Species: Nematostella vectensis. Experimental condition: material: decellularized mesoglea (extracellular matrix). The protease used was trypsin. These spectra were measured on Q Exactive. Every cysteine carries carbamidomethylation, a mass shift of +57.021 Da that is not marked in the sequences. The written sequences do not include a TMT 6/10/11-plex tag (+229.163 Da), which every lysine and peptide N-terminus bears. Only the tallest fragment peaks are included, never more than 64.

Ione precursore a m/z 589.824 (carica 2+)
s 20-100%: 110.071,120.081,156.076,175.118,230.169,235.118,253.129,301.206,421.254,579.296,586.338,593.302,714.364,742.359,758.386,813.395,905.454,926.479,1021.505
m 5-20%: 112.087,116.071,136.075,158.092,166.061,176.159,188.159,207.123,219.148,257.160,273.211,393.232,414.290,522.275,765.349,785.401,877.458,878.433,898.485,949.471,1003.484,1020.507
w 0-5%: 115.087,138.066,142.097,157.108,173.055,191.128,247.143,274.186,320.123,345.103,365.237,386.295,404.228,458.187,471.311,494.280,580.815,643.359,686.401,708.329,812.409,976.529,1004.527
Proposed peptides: {"ALGDGDFVR": 0.99}
Modifications: only the fixed ones
Calculated monoisotopic mass: 1177.6294 Da
Explained intensity: 41%
Bonds covered: 8 of 8
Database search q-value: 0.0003
Order taken from the database: none
Fragment assignments: 758.386 (b6), 175.118 (y1), 421.254 (y3), 230.169 (cleaved tag), 593.302 (y5), 120.081 (imm(F)), 586.338 (b4), 301.206 (b1), 905.454 (b7), 273.211 (a1), 414.290 (b2), 878.433 (y8), 158.092 (y1-NH3), 257.160 (y2-NH3), 765.349 (y7), 112.087 (imm(R-NH3)), 877.458 (a7), 471.311 (b3), 643.359 (b5), 274.186 (y2), 386.295 (a2), 404.228 (y3-NH3), 1004.527 (b8), 320.123 (internal GDF), 976.529 (a8), 580.815 (p-H2O²⁺), 345.103 (internal GDGD), 708.329 (y6), 157.108 (y1-H2O)